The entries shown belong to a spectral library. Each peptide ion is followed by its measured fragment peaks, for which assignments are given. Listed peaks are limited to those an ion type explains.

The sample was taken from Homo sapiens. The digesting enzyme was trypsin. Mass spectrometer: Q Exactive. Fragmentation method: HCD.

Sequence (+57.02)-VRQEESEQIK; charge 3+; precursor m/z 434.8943
> 101.071 19 = Imm-Q
> 102.055 31 = Imm-E
> 112.087 5 = Imm-R-NH3
> 129.102 100 = a1
> 130.086 18 = y1-NH3
> 147.113 27 = y1
> 199.072 4 = int. ES-H2O
> 217.081 5 = int. ES
> 258.109 4 = int. QE
> 260.197 8 = y2
> 296.166 10 = b2-NH3
> 345.141 8 = int. SEQ
> 371.229 4 = y3-NH3
> 441.255 4 = b3
> 570.297 8 = b4
> 573.787 4 = y9++
> 604.330 9 = y5
Match confidence: 85%